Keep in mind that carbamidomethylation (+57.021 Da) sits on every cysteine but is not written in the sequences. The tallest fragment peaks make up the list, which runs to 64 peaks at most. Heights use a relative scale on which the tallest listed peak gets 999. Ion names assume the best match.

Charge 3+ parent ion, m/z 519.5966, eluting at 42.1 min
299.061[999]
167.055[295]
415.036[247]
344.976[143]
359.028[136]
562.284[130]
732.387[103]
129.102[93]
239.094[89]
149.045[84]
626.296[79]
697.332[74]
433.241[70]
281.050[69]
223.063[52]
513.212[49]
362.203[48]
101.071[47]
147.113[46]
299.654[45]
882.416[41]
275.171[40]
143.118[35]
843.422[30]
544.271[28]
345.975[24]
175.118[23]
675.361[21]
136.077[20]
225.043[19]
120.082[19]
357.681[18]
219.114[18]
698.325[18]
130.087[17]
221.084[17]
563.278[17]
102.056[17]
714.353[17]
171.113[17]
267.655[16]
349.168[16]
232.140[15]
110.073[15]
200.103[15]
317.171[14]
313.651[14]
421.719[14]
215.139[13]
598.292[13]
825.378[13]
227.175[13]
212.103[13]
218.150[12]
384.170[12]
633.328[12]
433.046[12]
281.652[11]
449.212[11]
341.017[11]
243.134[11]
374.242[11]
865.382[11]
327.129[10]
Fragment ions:
imm Q	101.071
imm E	102.056
imm H	110.073
y(1)-H2O	129.102
y(1)-NH3	130.087
y(1)	147.113
y(2)	218.150
a(2)	219.114
y(3)	275.171
b(5) 2+	313.651
b(6) 2+	349.168
y(4)	362.203
b(3)	384.170
y(9)-H2O 2+	421.719
y(5)	433.241
b(4)-CH4SO	449.212
b(4)	513.212
y(6)-H2O	544.271
y(6)	562.284
b(11) 2+	598.292
b(5)	626.296
y(7)	675.361
b(6)	697.332
y(8)	732.387
y(9)-NH3	843.422
b(8)-NH3	865.382
b(8)	882.416
Top hit: M(ox)VHELAQGLEASGAK
Est. probability: 0.99
Mods: oxidation on M1 | Molecular formula: C65H109N19O23S | Calculated monoisotopic mass: 1555.7664 Da | Matched intensity: 29% | Backbone bonds with an ion: 12 of 14 | Protein match: Glycosyltransferase (AXG93_2712s1000, A0A176VLZ7) | Location: 285-299 | Organism: Marchantia polymorpha | Observed mass: 1555.768 Da

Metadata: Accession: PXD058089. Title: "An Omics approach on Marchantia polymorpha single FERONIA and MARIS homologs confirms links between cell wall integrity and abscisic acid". Source organism: Marchantia polymorpha. Sample details: run type: fraction series; material: thallus with rhizoids; pooled conditions: Tak-1, Tak-2, Mpfer-1, Mpmri-1; extract: strong cation exchange fractionation; fraction: SCX fraction 8. For digestion, trypsin was used. Fragmentation: HCD; instrument: Q Exactive Plus.